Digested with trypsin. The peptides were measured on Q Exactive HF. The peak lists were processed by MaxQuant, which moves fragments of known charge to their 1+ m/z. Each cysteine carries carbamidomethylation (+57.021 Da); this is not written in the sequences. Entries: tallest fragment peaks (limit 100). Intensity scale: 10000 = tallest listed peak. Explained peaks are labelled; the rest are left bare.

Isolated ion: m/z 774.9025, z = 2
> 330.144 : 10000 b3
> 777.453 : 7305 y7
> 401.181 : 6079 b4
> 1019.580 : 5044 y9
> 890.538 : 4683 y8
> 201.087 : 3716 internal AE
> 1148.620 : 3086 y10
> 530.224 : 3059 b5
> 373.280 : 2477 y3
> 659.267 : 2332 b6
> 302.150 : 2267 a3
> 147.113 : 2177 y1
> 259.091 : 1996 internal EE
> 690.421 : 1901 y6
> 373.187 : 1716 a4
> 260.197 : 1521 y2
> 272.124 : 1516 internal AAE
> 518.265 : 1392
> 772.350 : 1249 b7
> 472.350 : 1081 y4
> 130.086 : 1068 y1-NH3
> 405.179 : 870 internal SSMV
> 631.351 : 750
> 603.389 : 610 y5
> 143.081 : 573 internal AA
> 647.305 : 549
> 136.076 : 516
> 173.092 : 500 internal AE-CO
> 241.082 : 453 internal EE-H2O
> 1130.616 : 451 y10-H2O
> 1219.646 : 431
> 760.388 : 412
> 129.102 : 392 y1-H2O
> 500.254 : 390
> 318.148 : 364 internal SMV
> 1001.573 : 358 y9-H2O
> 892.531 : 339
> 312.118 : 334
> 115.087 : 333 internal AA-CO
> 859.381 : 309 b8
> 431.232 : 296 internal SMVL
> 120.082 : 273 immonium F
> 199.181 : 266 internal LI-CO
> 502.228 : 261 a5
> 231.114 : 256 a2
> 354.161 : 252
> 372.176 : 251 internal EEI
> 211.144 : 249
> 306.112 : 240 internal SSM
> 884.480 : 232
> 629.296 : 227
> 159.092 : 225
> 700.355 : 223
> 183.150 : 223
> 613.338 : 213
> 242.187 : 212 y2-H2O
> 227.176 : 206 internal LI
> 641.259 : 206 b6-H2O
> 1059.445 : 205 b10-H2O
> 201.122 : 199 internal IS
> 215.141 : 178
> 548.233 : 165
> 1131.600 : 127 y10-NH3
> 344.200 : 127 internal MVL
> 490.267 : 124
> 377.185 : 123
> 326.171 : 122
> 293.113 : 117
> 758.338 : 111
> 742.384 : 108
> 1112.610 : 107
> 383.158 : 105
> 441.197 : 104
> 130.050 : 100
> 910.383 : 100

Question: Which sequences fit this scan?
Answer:
* [-17.0265]-QFAAEEISSMVLIK: 0.99